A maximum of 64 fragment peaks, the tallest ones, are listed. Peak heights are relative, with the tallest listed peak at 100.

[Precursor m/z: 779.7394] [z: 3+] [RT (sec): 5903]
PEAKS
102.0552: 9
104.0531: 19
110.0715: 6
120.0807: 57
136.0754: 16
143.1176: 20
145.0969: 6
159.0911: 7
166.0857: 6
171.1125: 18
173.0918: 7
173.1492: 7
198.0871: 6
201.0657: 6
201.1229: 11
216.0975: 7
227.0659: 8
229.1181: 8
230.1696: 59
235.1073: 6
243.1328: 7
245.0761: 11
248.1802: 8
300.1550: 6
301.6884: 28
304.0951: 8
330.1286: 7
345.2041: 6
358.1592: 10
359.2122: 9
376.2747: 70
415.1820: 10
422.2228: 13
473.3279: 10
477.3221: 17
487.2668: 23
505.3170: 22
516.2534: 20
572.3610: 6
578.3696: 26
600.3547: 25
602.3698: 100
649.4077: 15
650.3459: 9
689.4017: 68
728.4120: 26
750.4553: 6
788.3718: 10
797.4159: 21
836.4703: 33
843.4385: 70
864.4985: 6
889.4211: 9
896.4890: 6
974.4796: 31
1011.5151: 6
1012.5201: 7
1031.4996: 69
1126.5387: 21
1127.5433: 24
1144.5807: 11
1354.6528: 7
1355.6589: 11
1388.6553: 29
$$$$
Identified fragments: 376.2747 y1 +K[TMT6plex]; 505.3170 y2 +E; 602.3698 y3 +P; 301.6884 y3(2+); 689.4017 y4 +S; 345.2041 y4(2+); 836.4703 y5 +F; 359.2122 b1 +[TMT6plex]-E; 487.2668 b2 +Q; 600.3547 b3 +L; 728.4120 b4 +Q; 843.4385 b5 +D; 974.4796 b6 +M; 1031.4996 b7 +G; 1144.5807 b8 +L; 1388.6553 b10 +ED; 572.3610 a3; 143.1176 int GL-CO; 171.1125 int GL; 201.1229 int DL-CO; 227.0659 int ED-H2O; 229.1181 int DL; 235.1073 int FS; 243.1328 int LE; 245.0761 int ED; 300.1550 int GLE; 304.0951 int DMG; 358.1592 int LED; 415.1820 int GLED; 102.0552 imm. E; 104.0531 imm. M; 120.0807 imm. F; 230.1696 whole tag
Sequence: [TMT6plex]-EQLQDMGLEDLFSPEK[TMT6plex] (0.99)
Modified residues: a TMT 6/10/11-plex tag on the N-terminus and a TMT 6/10/11-plex tag on K16
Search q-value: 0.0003
Measured neutral mass: 2336.196 Da

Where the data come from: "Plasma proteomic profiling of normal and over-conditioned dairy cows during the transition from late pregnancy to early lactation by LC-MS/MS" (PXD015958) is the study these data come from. The specimen is from Bos taurus. Sample details: strain: Holstein; material: blood plasma. Protein digestion was performed with trypsin. Source instrument: Q Exactive Plus.